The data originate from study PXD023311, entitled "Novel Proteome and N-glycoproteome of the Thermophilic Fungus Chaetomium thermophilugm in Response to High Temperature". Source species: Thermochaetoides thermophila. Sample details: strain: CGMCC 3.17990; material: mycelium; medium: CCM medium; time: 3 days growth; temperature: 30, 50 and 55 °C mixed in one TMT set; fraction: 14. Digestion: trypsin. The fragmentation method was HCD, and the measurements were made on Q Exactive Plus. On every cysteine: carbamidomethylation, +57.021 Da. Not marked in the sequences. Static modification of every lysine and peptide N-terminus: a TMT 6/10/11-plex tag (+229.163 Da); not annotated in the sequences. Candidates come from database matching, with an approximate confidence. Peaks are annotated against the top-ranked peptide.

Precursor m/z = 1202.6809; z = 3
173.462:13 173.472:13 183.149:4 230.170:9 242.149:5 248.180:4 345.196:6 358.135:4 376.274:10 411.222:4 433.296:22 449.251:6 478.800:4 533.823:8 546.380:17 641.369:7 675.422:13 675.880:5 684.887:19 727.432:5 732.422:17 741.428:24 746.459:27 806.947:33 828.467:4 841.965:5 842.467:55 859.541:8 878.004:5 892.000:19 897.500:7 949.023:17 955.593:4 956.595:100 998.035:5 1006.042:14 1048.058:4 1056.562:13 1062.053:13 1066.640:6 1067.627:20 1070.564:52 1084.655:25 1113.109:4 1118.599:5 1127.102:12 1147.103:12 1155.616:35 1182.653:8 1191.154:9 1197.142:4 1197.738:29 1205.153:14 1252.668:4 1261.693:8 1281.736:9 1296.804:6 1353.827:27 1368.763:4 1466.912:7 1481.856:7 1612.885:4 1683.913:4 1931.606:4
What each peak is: 376.274 is y1 +K | 433.296 is y2 +G | 546.380 is y3 +I | 675.422 is y4 +E | 746.459 is y5 +A | 859.541 is y6 +I | 956.595 is y7 +P | 478.800 is y7++ | 1084.655 is y8 +Q | 1197.738 is y9 +I | 1296.804 is y10 +V | 1353.827 is y11 +G | 1466.912 is y12 +I | 345.196 is b1 +D | 897.500 is b6 | 449.251 is b6++ | 1182.653 is b9 +TAL | 1281.736 is b10 +V | 641.369 is b10++ | 1368.763 is b11 +S | 684.887 is b11++ | 1481.856 is b12 +I | 741.428 is b12++ | 1612.885 is b13 +M | 806.947 is b13++ | 1683.913 is b14 +A | 842.467 is b14++ | 892.000 is b15++ +V | 949.023 is b16++ +N | 1006.042 is b17++ +N | 1070.564 is b18++ +E | 1127.102 is b19++ +I | 1155.616 is b20++ +G | 1205.153 is b21++ +V | 1261.693 is b22++ +I | 1066.640 is y8-H2O | 1067.627 is y8-NH3 | 533.823 is y8-H2O++ | 675.880 is b11-H2O++ | 732.422 is b12-H2O++ | 1062.053 is b18-NH3++ | 1118.599 is b19-NH3++ | 1147.103 is b20-NH3++ | 242.149 is internal IQ | 358.135 is internal NNE | 411.222 is internal PIAE | 230.170 is whole tag
Peptide candidates: {"DAIRPDTALVSIMAVNNEIGVIQPIAEIGK": "high, 99%"}
Mods: only the fixed ones; Molecular formula: C154[13C]8H275N39[15N]2O48S; Monoisotopic mass: 3605.0268 Da; Error: -1.6 ppm; Cleavages seen: 23 of 29; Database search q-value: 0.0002; Source protein: cysteine desulfurase (CTHT_0051230, G0SDB9); Measured neutral mass: 3605.021 Da; Stretches of unproven order: A2-D6, T7-L9